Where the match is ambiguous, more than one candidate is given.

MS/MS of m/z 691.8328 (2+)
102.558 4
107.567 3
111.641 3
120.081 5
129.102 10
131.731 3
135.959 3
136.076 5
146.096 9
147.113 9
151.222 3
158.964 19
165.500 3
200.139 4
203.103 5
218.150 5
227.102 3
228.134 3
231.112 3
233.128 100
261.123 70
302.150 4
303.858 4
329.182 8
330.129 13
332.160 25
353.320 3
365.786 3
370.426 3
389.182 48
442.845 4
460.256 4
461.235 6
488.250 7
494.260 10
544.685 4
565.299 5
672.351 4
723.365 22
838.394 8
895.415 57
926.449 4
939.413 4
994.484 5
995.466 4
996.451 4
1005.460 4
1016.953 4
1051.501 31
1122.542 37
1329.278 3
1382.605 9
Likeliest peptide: [Delta:H(2)C(2)]-SFAGVGDASAFEAK 80%
Annotation:
147.11  y1 +K
218.15  y2 +A
494.26  y4 +FE
565.30  y5 +A
723.37  y7 +AS
838.39  y8 +D
895.42  y9 +G
994.48  y10 +V
1051.50  y11 +G
1122.54  y12 +A
261.12  b2 +[Delta:H(2)C(2)]-SF
332.16  b3 +A
389.18  b4 +G
488.25  b5 +V
129.10  y1-H2O
200.14  y2-H2O
329.18  y3-H2O
233.13  a2
460.26  a5
228.13  internal AGV
120.08  immonium F

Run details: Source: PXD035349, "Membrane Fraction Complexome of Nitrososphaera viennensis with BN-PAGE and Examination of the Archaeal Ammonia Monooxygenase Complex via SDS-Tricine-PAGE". The sample comes from Nitrososphaera viennensis EN76. Experimental condition: strain: EN76; material: membrane fraction; medium: freshwater medium with ammonium chloride and pyruvate; setting: continuous bioreactor culture; extract: n-dodecyl-beta-D-maltoside solubilised membrane proteins, gel bands. Digest: trypsin. Measured on Q Exactive HF. Processing: isotope clusters collapsed and converted to charge 1; other peaks left as measured.